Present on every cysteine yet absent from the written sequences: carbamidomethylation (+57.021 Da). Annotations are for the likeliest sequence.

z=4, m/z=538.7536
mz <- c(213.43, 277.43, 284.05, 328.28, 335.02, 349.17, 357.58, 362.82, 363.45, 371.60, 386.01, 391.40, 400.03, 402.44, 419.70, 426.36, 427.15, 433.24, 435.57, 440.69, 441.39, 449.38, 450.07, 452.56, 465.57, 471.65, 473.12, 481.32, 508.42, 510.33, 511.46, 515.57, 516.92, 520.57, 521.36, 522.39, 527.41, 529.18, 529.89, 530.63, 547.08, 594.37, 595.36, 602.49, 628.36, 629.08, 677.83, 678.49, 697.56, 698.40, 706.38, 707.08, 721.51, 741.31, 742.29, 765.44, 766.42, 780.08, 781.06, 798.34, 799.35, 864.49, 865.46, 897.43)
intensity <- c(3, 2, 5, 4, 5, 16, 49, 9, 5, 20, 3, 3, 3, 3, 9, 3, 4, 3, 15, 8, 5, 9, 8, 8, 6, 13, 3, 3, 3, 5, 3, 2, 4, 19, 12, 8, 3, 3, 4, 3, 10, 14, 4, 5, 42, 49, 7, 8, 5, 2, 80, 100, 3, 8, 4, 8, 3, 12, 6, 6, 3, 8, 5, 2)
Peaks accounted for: 547.08 y10^2, 628.36 y11^2, 677.83 y12^2, 452.56 y12^3, 706.38 y13^2, 471.65 y13^3, 780.08 y14^2, 520.57 y14^3, 481.32 b4, 594.37 b5, 741.31 b6, 371.60 b6^2, 798.34 b7, 897.43 b8, 449.38 b8^2, 349.17 b3-H2O, 595.36 b5 M+1, 742.29 b6 M+1, 799.35 b7 M+1
First choice: DNHNLFGVYYHMGTADGLK (probable)
Modifications: none; Formula: C96H138N26O29S; Matched intensity: 41%; Cleavages seen: 6 of 18; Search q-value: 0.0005; Protein match: Glucosidase II subunit alpha (CHLRE_03g190500v5, A0A2K3DYA8); Protein's organism: Chlamydomonas reinhardtii; Measured neutral mass: 2150.985 Da; Order not shown by the fragments: D1-N4, Y10-K19

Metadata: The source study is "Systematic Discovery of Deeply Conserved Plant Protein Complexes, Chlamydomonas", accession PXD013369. The sample originates from Chlamydomonas reinhardtii. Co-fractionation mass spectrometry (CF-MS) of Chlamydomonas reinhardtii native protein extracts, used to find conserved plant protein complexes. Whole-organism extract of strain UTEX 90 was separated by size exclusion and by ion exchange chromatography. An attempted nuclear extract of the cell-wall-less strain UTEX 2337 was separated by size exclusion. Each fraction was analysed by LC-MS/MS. Protein cleavage by trypsin. Method used for fragmentation: CID. Fragments were measured at unit resolution, so match them within 0.5 m/z.